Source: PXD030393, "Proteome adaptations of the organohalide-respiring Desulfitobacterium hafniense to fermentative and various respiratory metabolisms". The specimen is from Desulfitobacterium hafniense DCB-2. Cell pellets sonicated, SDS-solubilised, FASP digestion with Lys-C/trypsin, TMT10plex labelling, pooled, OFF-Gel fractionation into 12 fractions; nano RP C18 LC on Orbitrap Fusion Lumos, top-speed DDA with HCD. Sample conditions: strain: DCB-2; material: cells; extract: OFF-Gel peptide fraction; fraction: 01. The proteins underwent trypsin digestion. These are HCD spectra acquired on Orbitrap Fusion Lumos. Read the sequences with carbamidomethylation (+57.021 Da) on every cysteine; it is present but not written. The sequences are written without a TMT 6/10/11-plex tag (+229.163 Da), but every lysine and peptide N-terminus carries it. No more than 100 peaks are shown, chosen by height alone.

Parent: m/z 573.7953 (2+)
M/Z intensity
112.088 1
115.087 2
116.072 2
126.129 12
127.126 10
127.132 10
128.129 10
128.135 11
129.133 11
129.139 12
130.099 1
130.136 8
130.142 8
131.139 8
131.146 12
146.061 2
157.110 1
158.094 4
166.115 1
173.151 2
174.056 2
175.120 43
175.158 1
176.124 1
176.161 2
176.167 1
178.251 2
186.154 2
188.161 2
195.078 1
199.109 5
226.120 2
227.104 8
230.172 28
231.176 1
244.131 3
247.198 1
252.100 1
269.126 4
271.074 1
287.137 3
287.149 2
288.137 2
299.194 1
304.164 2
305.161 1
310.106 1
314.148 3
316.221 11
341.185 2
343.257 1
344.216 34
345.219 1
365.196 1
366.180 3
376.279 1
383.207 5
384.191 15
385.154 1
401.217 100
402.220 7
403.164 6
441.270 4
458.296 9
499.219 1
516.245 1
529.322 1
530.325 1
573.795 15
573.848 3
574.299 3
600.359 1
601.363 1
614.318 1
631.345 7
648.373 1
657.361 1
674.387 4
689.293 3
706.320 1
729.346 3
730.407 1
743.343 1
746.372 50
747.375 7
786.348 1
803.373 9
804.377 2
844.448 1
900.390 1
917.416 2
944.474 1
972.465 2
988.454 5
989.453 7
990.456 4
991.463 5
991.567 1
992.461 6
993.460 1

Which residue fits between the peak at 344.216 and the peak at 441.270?
The step is 97.054; proline (P) has residue mass 97.053 and matches it.

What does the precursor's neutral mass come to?
Using (m/z − 1.00728) × 2, the mass is 1145.576 Da.

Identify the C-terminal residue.
Arginine, R.

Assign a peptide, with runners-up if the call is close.
- NPW[Trp->Kynurenin]DPER	0.90

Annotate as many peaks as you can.
112.088 Imm-R-NH3, 126.129 reporter, 127.126 reporter, 127.132 reporter, 128.129 reporter, 128.135 reporter, 129.133 reporter, 129.139 reporter, 130.136 reporter, 130.142 reporter, 131.139 reporter, 131.146 reporter, 157.110 y1-H2O+, 158.094 y1-NH3+, 175.120 y1+, 176.124 y1+ isotope, 199.109 int(PE-CO), 227.104 int(PE), 230.172 cleaved tag, 231.176 cleaved tag isotope, 287.137 y2-NH3+, 288.137 int(PW[Trp->Kynurenin]), 304.164 y2+, 316.221 a1+, 344.216 b1+, 345.219 b1+ isotope, 383.207 y3-H2O+, 384.191 y3-NH3+, 401.217 y3+, 402.220 y3+ isotope, 403.164 int(PW[Trp->Kynurenin]D), 441.270 b2+, 499.219 y4-NH3+, 516.245 y4+, 573.795 precursor++, 574.299 precursor++ isotope, 614.318 b3-NH3+, 631.345 b3+, 689.293 y5-NH3+, 706.320 y5+, 729.346 b4-NH3+, 746.372 b4+, 747.375 b4+ isotope, 786.348 y6-NH3+, 803.373 y6+, 804.377 y6+ isotope, 944.474 a6+, 972.465 b6+

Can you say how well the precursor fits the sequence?
m/z calculated: 573.7907. Resulting error: +8.0 ppm.

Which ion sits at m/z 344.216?
The peak at m/z 344.216 comes from b1+, that is, the first residue (N), charge 1+.

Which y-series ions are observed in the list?
y1, y2, y3, y4, y5 and y6.